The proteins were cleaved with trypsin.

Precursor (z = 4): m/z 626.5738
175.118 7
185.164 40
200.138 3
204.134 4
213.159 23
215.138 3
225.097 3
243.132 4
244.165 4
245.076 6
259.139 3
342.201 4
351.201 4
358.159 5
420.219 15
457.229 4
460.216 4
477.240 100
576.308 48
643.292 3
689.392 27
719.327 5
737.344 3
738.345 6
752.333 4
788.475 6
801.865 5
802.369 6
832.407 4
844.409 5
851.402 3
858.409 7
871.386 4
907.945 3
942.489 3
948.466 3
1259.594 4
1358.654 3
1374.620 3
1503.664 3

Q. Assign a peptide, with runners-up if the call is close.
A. VLEDADMNKKDVDEIVLVGGSTR 99%

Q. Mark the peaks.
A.
175.118: y1 +R
420.219: y4 +GST
477.240: y5 +G
576.308: y6 +V
689.392: y7 +L
213.159: b2 +VL
342.201: b3 +E
457.229: b4 +D
643.292: b6 +AD
1259.594: b11
1358.654: b12 +V
737.344: b13^2 +D
801.865: b14^2 +E
858.409: b15^2 +I
907.945: b16^2 +V
259.139: y2-NH3
460.216: y5-NH3
185.164: a2
215.138: internal LE-CO
243.132: internal LE
245.076: internal ED
358.159: internal LED
802.369: b14^2 isotope